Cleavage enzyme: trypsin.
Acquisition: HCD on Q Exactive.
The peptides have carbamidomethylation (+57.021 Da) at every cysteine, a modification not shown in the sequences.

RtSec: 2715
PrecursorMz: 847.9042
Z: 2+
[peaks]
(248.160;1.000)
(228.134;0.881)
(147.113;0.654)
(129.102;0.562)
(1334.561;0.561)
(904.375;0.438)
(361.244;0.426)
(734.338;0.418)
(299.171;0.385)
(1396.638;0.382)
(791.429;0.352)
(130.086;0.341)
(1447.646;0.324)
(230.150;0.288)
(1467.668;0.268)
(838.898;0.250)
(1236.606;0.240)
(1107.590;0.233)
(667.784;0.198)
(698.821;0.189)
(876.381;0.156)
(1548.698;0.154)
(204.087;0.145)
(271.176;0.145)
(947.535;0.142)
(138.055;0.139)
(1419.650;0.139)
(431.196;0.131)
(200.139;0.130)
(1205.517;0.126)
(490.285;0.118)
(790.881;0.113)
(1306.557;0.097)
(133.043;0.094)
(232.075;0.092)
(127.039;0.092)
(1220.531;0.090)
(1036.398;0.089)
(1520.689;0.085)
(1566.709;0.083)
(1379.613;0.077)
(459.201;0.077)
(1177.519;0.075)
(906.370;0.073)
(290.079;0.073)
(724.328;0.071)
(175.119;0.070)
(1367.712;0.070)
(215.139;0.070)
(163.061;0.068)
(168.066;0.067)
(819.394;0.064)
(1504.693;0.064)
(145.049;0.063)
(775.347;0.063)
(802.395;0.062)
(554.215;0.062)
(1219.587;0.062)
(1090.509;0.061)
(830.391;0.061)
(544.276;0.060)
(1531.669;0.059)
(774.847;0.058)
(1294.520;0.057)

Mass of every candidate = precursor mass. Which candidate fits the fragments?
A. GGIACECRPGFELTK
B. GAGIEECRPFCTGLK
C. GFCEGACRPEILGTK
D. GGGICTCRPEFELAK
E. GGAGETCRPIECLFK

GGIACECRPGFELTK, option A. Matching the b and y ions to the spectrum gives 24 for A, 7 for B, 7 for C, 5 for D and 5 for E.

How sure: 99%
Annotation: y1-H2O+ 129.102 | y1-NH3+ 130.086 | immonium C(cam) 133.043 | y1+ 147.113 | a3+ 200.139 | internal LT 215.139 | b3+ 228.134 | y2-H2O+ 230.150 | internal AC 232.075 | y2+ 248.160 | a4+ 271.176 | internal CE 290.079 | b4+ 299.171 | y3+ 361.244 | b5+ 459.201 | y4+ 490.285 | internal PGFEL 544.276 | b12++ 667.784 | y11++ 698.821 | b13++ 724.328 | y12++ 734.338 | b14++ 774.847 | b14++ isotope 775.347 | y13++ 790.881 | y7+ 791.429 | y14++ 819.394 | prec-H2O++ 838.898 | a8+ 876.381 | b8+ 904.375 | y8+ 947.535 | a11+ 1177.519 | b11+ 1205.517 | y10-NH3+ 1219.587 | y10+ 1236.606 | a12+ 1306.557 | b12+ 1334.561 | y11-NH3+ 1379.613 | y11+ 1396.638 | a13+ 1419.650 | b13+ 1447.646 | y12+ 1467.668 | a14+ 1520.689 | b14-NH3+ 1531.669 | b14+ 1548.698